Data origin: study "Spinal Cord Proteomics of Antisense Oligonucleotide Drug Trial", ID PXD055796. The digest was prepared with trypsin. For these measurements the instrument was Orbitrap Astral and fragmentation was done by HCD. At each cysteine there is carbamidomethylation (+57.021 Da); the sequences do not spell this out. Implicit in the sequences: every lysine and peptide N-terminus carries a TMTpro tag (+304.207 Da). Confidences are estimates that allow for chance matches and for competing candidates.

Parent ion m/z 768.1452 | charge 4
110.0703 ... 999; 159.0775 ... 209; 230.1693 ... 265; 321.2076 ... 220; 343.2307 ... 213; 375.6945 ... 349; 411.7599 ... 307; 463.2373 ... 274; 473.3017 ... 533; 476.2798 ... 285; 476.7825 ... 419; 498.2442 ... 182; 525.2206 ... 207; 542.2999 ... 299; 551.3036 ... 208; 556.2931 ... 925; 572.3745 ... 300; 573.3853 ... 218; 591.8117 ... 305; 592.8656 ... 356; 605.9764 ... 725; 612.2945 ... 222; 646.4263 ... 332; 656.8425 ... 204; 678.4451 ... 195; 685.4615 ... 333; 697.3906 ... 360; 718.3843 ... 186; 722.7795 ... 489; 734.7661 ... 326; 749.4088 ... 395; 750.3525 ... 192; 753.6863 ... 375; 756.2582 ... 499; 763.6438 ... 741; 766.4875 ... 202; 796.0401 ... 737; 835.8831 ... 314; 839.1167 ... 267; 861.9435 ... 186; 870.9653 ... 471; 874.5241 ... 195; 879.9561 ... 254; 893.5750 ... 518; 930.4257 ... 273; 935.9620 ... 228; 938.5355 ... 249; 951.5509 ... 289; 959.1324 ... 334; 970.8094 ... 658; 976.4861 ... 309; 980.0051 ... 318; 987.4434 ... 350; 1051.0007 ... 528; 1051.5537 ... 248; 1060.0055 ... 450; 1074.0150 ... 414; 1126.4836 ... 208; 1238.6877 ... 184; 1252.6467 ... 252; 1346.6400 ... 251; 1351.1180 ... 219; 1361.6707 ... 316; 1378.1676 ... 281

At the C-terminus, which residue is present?
Lysine [K].

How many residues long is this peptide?
Number of residues: 19.

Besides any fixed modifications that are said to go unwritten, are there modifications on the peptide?
None.

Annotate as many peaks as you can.
110.0703 is imm(H); 556.2931 is b7^2+; 763.6438 is prec-H2O^4+; 473.3017 is b2; 1051.0007 is y13-H2O^2+; 870.9653 is y10-H2O^2+; 1060.0055 is y13^2+; 749.4088 is y8-NH3^2+; 685.4615 is b4; 980.0051 is y12^2+; 835.8831 is b12^2+; 411.7599 is b5^2+; 591.8117 is b8^2+; 572.3745 is b3; 951.5509 is b6; 476.2798 is b6^2+; 879.9561 is y10^2+; 935.9620 is y11-NH3^2+

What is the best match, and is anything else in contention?
PAVIHECAEEDDSENGEKK, high, 99%